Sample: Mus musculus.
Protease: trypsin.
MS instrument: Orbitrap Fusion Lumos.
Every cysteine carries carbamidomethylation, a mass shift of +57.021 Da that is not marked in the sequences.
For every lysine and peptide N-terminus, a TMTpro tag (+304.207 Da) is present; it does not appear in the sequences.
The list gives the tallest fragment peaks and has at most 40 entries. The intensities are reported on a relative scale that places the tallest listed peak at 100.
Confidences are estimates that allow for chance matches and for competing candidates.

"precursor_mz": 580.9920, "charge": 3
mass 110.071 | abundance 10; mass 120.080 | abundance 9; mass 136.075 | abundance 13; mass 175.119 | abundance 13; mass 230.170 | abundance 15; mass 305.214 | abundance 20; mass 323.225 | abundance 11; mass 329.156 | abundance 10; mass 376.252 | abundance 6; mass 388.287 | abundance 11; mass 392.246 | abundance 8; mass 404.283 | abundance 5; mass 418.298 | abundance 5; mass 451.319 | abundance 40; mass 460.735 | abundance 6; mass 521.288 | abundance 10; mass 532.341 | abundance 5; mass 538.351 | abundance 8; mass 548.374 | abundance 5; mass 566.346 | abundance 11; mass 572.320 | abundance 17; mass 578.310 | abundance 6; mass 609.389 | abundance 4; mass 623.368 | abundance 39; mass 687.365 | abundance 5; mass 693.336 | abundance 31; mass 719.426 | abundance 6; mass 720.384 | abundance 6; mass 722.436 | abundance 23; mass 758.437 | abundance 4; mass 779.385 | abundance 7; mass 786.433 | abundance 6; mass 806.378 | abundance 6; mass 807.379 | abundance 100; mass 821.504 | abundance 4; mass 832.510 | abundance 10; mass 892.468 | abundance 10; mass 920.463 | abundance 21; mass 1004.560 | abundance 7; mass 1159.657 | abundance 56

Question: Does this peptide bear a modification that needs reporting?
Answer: No modifications to list.

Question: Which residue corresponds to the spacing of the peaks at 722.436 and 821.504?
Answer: The interval measures 99.068 and matches valine (V), residue mass 99.068.

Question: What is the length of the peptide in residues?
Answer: 11 residues long.

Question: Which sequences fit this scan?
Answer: SEGDNIVVGDK (99%)

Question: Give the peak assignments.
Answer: 807.379 is b5, 451.319 is y1, 623.368 is y3, 693.336 is b4, 722.436 is y4, 920.463 is b6, 305.214 is intact tag, 566.346 is y2, 521.288 is b2, 892.468 is a6, 392.246 is b1, 779.385 is a5, 578.310 is b3, 821.504 is y5